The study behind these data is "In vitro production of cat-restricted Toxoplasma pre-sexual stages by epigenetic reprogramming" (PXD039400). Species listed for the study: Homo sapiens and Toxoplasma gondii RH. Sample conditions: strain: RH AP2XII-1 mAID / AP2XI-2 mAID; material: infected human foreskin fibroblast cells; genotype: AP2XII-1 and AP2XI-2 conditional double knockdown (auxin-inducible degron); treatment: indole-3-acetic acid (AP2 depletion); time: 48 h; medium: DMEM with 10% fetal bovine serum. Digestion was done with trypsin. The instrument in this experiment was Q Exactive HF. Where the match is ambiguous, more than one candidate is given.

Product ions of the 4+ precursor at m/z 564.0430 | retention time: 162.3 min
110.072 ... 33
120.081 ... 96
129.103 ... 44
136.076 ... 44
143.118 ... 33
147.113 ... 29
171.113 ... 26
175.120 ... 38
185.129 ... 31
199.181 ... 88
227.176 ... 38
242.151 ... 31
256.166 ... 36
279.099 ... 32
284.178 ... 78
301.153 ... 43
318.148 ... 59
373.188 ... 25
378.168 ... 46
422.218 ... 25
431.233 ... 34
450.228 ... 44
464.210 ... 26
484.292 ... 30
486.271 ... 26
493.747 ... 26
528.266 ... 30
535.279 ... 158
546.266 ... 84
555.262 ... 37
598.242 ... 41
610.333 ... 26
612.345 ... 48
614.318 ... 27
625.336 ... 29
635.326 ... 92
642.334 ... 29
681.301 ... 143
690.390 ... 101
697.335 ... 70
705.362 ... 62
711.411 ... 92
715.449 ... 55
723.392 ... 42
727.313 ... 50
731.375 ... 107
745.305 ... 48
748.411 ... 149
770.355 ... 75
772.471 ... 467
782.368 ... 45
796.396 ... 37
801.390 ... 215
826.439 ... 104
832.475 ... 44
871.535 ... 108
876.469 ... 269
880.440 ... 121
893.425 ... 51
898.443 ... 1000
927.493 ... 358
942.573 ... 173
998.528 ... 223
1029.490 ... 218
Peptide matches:
#1 MNNHTFVGLAGLATDVQTVHK - 90%
Molecular formula: C98H157N29O30S | Calculated monoisotopic mass: 2252.1372 Da | Mass error: +2.5 ppm | Intensity explained: 20% | Observed mass: 2252.143 Da | Order not shown by the fragments: M1-T5, V7-L12, T18-H20
Interpreted peaks: 927.49 (y8); 998.53 (y9); 826.44 (y7); 120.08 (immonium F); 711.41 (y6); 705.36 (b14-H2O++); 745.31 (b6); 612.35 (y5); 129.10 (y1-H2O); 598.24 (b5); 110.07 (immonium H); 484.29 (y4); 147.11 (y1)
Probable co-eluting peptide: ALAVGGLGSIIR (2+), giving 175.12 (y1); 185.13 (b2); 256.17 (b3); 715.45 (y7); 772.47 (y8); 871.54 (y9); 942.57 (y10)